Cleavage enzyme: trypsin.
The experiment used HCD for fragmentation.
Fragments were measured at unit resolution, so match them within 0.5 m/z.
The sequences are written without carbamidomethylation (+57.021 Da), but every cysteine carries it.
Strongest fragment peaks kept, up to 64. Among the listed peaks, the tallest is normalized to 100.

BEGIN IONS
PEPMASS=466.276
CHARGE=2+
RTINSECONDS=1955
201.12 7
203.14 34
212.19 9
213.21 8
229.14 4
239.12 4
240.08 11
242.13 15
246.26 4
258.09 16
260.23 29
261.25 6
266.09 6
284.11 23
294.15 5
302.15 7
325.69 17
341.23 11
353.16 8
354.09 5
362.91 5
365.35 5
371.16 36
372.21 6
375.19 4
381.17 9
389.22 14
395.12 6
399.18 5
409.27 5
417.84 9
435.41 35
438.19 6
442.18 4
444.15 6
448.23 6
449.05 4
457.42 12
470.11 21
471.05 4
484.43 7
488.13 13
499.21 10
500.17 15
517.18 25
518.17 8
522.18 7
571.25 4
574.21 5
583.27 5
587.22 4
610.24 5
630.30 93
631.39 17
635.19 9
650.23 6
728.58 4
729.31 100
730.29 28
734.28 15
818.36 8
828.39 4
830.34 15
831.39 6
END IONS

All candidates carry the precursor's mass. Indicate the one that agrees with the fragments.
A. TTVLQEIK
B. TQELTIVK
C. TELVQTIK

The peptide is TTVLQEIK (A). Matched b and y ions by option: 9 for A, 2 for B and 3 for C.

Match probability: 0.99
Peak labels: {"203.14": "b2", "242.13": "y2-H2O", "260.23": "y2", "284.11": "b3-H2O", "302.15": "b3", "371.16": "y3-H2O", "389.22": "y3", "457.42": "precursor-H2O++", "499.21": "y4-H2O", "500.17": "y4-NH3", "517.18": "y4", "518.17": "y4 iso1", "630.30": "y5", "631.39": "y5 iso1", "729.31": "y6", "730.29": "y6 iso1", "830.34": "y7", "831.39": "y7 iso1"}